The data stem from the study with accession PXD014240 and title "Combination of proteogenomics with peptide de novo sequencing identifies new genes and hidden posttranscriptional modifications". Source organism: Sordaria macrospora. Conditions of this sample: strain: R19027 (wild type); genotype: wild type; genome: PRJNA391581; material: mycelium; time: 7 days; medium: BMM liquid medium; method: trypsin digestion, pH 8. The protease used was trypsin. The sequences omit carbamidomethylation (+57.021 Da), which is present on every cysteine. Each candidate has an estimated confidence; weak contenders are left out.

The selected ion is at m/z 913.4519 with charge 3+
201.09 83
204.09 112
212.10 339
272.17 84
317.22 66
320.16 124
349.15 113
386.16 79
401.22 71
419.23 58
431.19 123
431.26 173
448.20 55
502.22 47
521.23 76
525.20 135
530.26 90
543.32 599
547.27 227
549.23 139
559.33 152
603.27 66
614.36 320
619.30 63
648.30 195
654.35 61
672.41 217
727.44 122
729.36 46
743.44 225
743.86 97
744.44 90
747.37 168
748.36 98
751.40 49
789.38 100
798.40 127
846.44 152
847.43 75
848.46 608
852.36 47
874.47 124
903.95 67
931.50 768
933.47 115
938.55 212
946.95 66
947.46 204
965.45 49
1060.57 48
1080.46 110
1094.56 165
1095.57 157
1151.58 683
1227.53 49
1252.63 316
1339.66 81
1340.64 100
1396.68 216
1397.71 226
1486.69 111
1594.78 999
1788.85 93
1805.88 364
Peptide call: AEQGYVVVSPNPTGSTGYGMALQNGIK
Confidence: 99%
Modifications: none | Chemical formula: C119H188N32O40S | Mass error: -1.6 ppm | Share of listed intensity explained: 59% | Cleavages seen: 20 of 26 | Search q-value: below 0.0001 | From protein: Dipeptidyl-peptidase V (SMACR_04565, A0A8S9A5Q7) | Organism: Sordaria macrospora | Measured neutral mass: 2737.334 Da | Peptide ends: one end was not made by the enzyme | Stretches of unproven order: A1-E2, Q3-G4, P10-N11, P12-T13, G25-K27
Fragment ions: 201.09 (b(2)), 212.10 (int PN), 317.22 (y(3)), 320.16 (int GYV), 349.15 (int QGY), 386.16 (b(4)), 419.23 (int GYVV), 431.26 (y(4)), 521.23 (a(5)), 549.23 (b(5)), 559.33 (y(5)), 648.30 (b(6)), 672.41 (y(6)), 729.36 (b(7)-H2O), 743.44 (y(7)), 747.37 (b(7)), 789.38 (y(16)-NH3²⁺), 846.44 (b(8)), 874.47 (y(8)), 931.50 (y(9)), 933.47 (b(9)), 946.95 (y(19)²⁺), 1094.56 (y(10)), 1095.57 (y(22)²⁺), 1151.58 (y(11)), 1252.63 (y(12)), 1339.66 (y(13)), 1396.68 (y(14)), 1594.78 (y(16)), 1788.85 (y(18)-NH3), 1805.88 (y(18))